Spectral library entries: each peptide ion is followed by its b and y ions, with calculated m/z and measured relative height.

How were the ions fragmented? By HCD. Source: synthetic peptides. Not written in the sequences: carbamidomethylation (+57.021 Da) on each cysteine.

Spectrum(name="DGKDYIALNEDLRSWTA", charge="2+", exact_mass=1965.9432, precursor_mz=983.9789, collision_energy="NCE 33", peaks=[(173.06, 0.02, "b2"), (191.10, 0.02, "y2"), (301.15, 0.19, "b3"), (416.18, 0.58, "b4"), (464.21, 0.07, "y4"), (579.24, 0.45, "b5"), (620.32, 0.11, "y5"), (674.33, 0.05, "b12++"), (692.33, 0.27, "b6"), (733.40, 0.63, "y6"), (752.38, 0.02, "b13++"), (763.36, 0.14, "b7"), (795.89, 0.02, "b14++"), (848.43, 0.16, "y7"), (876.45, 0.06, "b8"), (888.93, 0.01, "b15++"), (897.95, 0.02, "y15++"), (926.47, 0.03, "y16++"), (939.46, 0.02, "b16++"), (977.47, 0.14, "y8"), (990.49, 0.02, "b9"), (1091.51, 0.48, "y9"), (1204.60, 0.49, "y10"), (1234.56, 0.03, "b11"), (1275.63, 1.00, "y11"), (1388.72, 0.33, "y12"), (1551.78, 0.14, "y13"), (1666.81, 0.14, "y14")])

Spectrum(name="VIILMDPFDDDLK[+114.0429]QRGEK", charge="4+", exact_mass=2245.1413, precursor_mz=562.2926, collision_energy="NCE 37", peaks=[(147.11, 0.12, "y1"), (213.16, 0.60, "b2"), (326.24, 0.40, "b3"), (333.18, 0.08, "y3"), (430.24, 0.03, "y6++"), (439.33, 0.13, "b4"), (486.78, 0.18, "y7++"), (489.28, 0.13, "y4"), (521.26, 0.09, "y12+++"), (544.30, 0.22, "y8++"), (601.81, 0.24, "y9++"), (617.34, 0.29, "y5"), (659.32, 0.58, "y10++"), (685.40, 0.05, "b6"), (732.86, 0.48, "y11++"), (781.38, 1.00, "y12++"), (838.90, 0.11, "y13++"), (859.47, 0.30, "y6"), (904.42, 0.10, "y14++"), (960.96, 0.04, "y15++"), (972.56, 0.12, "y7"), (1087.59, 0.15, "y8"), (1202.61, 0.12, "y9"), (1317.64, 0.18, "y10"), (1464.71, 0.06, "y11"), (1561.76, 0.03, "y12")])

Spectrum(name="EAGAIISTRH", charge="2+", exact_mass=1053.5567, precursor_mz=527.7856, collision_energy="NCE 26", peaks=[(156.08, 0.19, "y1"), (201.09, 0.07, "b2"), (258.11, 0.08, "b3"), (307.17, 0.03, "y5++"), (312.18, 0.03, "y2"), (329.15, 0.27, "b4"), (363.72, 0.07, "y6++"), (399.24, 0.05, "y7++"), (413.23, 0.08, "y3"), (427.75, 0.24, "y8++"), (442.23, 0.21, "b5"), (463.26, 0.09, "y9++"), (500.26, 0.60, "y4"), (555.31, 0.05, "b6"), (613.34, 1.00, "y5"), (726.43, 0.47, "y6"), (797.46, 0.06, "y7"), (854.48, 0.23, "y8"), (899.49, 0.13, "b9")])

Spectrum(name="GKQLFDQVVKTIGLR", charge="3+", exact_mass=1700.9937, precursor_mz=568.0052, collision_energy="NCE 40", peaks=[(175.12, 0.45, "y1"), (186.12, 0.67, "b2"), (288.20, 0.05, "y2"), (314.18, 0.30, "b3"), (344.23, 0.09, "y6++"), (345.18, 0.01, "b6++"), (345.22, 0.33, "y3"), (393.76, 0.04, "y7++"), (427.27, 0.09, "b4"), (443.30, 0.02, "y8++"), (458.31, 0.34, "y4"), (507.33, 0.09, "y9++"), (559.36, 0.99, "y5"), (564.84, 0.16, "y10++"), (574.33, 0.05, "b5"), (638.37, 0.20, "y11++"), (687.45, 0.98, "y6"), (689.36, 0.06, "b6"), (694.92, 0.13, "y12++"), (758.95, 0.02, "y13++"), (786.52, 1.00, "y7"), (817.42, 0.06, "b7"), (885.59, 0.34, "y8"), (916.49, 0.04, "b8"), (1013.65, 0.20, "y9"), (1128.67, 0.24, "y10"), (1275.74, 0.19, "y11")])